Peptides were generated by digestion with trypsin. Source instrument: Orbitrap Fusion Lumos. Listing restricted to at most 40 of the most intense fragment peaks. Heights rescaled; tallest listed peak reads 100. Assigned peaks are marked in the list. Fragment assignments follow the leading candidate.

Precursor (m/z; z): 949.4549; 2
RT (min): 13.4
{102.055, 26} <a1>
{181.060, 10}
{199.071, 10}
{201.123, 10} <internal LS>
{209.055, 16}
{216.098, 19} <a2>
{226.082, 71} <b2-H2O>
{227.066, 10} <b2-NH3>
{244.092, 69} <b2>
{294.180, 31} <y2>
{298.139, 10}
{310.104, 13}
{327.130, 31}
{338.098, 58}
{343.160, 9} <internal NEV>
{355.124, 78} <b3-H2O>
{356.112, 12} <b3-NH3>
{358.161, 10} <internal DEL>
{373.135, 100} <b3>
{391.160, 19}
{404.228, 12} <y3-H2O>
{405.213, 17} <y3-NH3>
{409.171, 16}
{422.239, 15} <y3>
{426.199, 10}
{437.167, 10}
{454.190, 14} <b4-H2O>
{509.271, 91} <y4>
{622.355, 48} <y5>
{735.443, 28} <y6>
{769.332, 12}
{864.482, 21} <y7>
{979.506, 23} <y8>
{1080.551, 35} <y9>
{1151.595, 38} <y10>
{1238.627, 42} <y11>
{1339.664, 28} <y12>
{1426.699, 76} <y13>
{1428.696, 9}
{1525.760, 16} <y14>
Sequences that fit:
1) ENEVSTSATDELLSQFK, 99%
Formula: C80H128N20O33
Theoretical neutral mass: 1896.8953 Da
Precursor error: -0.0 ppm
Neutral mass: 1896.895 Da